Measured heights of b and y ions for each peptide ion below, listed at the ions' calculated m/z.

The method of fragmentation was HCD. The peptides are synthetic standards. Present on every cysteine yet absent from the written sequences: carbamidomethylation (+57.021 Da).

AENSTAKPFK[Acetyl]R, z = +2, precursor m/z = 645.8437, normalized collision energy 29
175.119 : 100 <y1> | 201.087 : 160 <b2> | 315.130 : 110 <b3> | 345.224 : 30 <y2> | 359.224 : 20 <y5++> | 402.162 : 70 <b4>
445.266 : 40 <y7++> | 488.782 : 150 <y8++> | 492.293 : 20 <y3> | 545.804 : 480 <y9++> | 574.247 : 60 <b6> | 589.346 : 1000 <y4>
610.325 : 120 <y10++> | 702.342 : 20 <b7> | 717.441 : 290 <y5> | 788.478 : 340 <y6> | 889.525 : 220 <y7> | 976.557 : 110 <y8>
1090.600 : 120 <y9> | 1116.568 : 20 <b10>

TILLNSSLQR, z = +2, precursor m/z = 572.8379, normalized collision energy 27
175.119 : 40 <y1> | 215.139 : 690 <b2> | 303.178 : 30 <y2> | 328.223 : 430 <b3> | 352.688 : 20 <y6++> | 409.230 : 20 <y7++>
416.262 : 40 <y3> | 441.307 : 70 <b4> | 465.772 : 190 <y8++> | 503.294 : 120 <y4> | 555.350 : 10 <b5> | 590.326 : 270 <y5>
642.382 : 20 <b6> | 704.369 : 790 <y6> | 817.453 : 640 <y7> | 930.537 : 1000 <y8>

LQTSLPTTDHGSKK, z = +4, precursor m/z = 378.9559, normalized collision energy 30
147.113 : 550 <y1> | 242.150 : 1000 <b2> | 275.208 : 110 <y2> | 278.664 : 220 <y5++> | 324.170 : 350 <y9+++> | 336.177 : 70 <y6++>
343.198 : 230 <b3> | 362.240 : 50 <y3> | 386.701 : 140 <y7++> | 419.261 : 260 <y4> | 430.230 : 220 <b4> | 437.225 : 500 <y8++>
485.751 : 700 <y9++> | 556.320 : 520 <y5> | 671.347 : 220 <y6> | 772.395 : 330 <y7> | 873.442 : 320 <y8>